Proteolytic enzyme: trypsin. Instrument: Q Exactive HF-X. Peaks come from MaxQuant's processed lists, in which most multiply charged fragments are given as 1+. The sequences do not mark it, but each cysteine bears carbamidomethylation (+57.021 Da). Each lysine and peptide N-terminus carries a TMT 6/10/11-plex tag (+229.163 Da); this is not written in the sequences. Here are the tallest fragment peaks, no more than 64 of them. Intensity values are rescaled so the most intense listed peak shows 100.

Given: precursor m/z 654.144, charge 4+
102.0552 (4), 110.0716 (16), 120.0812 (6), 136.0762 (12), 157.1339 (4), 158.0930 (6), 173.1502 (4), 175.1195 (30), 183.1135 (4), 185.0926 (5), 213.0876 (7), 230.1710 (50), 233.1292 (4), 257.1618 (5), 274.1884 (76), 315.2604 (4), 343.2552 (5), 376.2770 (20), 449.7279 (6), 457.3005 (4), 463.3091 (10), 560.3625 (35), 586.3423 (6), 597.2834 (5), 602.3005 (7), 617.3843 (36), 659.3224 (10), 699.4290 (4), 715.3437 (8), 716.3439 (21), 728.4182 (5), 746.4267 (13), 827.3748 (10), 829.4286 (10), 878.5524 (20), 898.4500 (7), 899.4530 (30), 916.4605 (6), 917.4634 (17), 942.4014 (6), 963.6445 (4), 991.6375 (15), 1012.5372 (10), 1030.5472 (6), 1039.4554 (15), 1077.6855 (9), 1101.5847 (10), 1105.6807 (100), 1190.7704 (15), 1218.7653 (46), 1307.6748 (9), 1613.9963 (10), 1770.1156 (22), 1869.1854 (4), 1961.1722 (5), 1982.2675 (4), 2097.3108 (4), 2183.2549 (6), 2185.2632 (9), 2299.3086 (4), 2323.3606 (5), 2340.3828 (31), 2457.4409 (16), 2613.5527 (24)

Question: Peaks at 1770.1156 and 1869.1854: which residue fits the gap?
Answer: Gap of 99.0698 observed, consistent with residue mass 99.0684 for valine (V).

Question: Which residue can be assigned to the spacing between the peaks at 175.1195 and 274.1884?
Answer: The two peaks differ by 99.0689; this matches valine (V), residue mass 99.0684.

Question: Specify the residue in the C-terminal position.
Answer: Arginine, i.e. R.

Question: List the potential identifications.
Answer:
  INELLKQKDVLNEDVR, probability 0.99

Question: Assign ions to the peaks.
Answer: 102.0552 imm(E); 158.0930 y1-17; 175.1195 y1; 230.1710 intact tag; 257.1618 y2-17; 274.1884 y2; 315.2604 a1; 343.2552 b1; 457.3005 b2; 586.3423 b3; 699.4290 b4; 991.6375 b11^2; 1770.1156 b9; 1869.1854 b10; 1982.2675 b11; 2323.3606 b14-17; 2340.3828 b14; 2613.5527 precursor

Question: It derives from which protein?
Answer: Rho-associated protein kinase 2 (ROCK2, O75116), residues 775 to 790.